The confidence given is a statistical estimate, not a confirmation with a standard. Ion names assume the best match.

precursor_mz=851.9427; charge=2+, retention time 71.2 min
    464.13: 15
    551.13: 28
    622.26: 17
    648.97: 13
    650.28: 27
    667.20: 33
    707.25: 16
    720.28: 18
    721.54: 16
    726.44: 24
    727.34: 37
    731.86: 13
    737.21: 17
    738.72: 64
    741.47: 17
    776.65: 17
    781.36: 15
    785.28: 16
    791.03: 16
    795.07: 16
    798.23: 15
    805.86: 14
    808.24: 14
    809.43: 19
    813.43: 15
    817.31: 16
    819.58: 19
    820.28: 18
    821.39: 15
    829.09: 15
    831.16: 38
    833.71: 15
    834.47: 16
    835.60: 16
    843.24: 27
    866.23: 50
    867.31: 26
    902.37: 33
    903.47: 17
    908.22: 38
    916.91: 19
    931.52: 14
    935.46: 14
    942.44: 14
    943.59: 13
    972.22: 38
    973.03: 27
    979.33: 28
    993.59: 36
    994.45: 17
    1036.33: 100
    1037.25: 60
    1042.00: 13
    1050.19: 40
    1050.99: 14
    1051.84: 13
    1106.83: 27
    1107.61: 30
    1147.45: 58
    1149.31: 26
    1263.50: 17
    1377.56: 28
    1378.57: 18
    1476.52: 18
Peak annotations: y3 464.13, y4 551.13, y5 622.26, b6-NH3 650.28, b6 667.20, b7-NH3 707.25, y13++ 738.72, a8 809.43, b8-NH3 820.28, y7 866.23, y7 13C 867.31, b9-NH3 935.46, y8 979.33, y9 1036.33, y9 13C 1037.25, y10 1149.31, y11 1263.50, y12 1377.56, y12 13C 1378.57, y13 1476.52
Sequence: IIVNNLGIDEASWMK
How sure: high, 99%
Close rivals: none found
Mods: none
Error: -3.0 ppm
Explained intensity: 40%
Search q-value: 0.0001
Residues the ladder does not order: D9-E10, W13-K15

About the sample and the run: The digest was prepared with trypsin. Fragmentation type: CID. Low-resolution MS/MS; allow 0.5 m/z on fragment masses.